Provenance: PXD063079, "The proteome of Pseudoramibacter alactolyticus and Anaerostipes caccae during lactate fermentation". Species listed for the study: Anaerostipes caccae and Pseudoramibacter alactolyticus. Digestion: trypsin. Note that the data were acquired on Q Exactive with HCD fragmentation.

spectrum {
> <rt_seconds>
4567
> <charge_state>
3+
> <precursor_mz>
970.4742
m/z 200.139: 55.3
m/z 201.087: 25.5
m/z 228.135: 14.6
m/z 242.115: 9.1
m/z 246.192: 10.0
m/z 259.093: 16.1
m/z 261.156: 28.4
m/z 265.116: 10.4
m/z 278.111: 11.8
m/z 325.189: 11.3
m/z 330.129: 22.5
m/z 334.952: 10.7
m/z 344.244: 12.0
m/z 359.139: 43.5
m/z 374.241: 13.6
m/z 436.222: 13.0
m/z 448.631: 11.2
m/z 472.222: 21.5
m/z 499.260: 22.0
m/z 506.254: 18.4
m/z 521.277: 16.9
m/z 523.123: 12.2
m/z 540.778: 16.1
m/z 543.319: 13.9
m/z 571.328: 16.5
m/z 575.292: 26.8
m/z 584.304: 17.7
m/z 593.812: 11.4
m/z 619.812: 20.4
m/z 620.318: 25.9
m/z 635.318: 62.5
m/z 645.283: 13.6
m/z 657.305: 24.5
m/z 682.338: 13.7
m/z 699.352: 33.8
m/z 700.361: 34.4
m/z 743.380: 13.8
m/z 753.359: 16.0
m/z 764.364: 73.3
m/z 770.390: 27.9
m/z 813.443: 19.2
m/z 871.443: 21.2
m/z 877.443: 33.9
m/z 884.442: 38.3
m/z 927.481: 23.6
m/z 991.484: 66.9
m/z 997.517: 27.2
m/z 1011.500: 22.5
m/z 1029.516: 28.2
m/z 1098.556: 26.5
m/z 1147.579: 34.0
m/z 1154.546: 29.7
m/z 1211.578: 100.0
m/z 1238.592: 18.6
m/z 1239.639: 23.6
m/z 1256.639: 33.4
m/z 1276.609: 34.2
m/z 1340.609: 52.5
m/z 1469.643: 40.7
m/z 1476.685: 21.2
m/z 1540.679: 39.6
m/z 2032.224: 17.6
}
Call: NLPNM(+15.99)IGQLTSALAEEGYNIENM(+15.99)LNK
Estimated probability: 99%
Modifications: oxidation on M5 and oxidation on M23; Calculated monoisotopic mass: 2908.3947 Da; Share of listed intensity explained: 64%; Bond coverage: 19 of 25; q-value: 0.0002; From protein: D-3-phosphoglycerate dehydrogenase (pdxB, B0MCE6); Location: 325-350
Fragment ions: a(2) = 200.139; int(AE) = 201.087; b(2) = 228.135; int(EE) = 259.093; y(2) = 261.156; b(3) = 325.189; int(AEE) = 330.129; int(PNM(+15.99)) = 359.139; y(3) = 374.241; int(LPNM(+15.99)) = 472.222; y(4) = 521.277; y(5) = 635.318; int(PNM(+15.99)IGQ) = 657.305; b(6) = 699.352; y(6)-64 = 700.361; y(6) = 764.364; y(7)-64 = 813.443; y(7) = 877.443; b(8) = 884.442; y(8) = 991.484; b(9) = 997.517; b(10) = 1098.556; y(10)-64 = 1147.579; y(9) = 1154.546; y(10) = 1211.578; b(12) = 1256.639; y(11) = 1340.609; y(12) = 1469.643; y(13) = 1540.679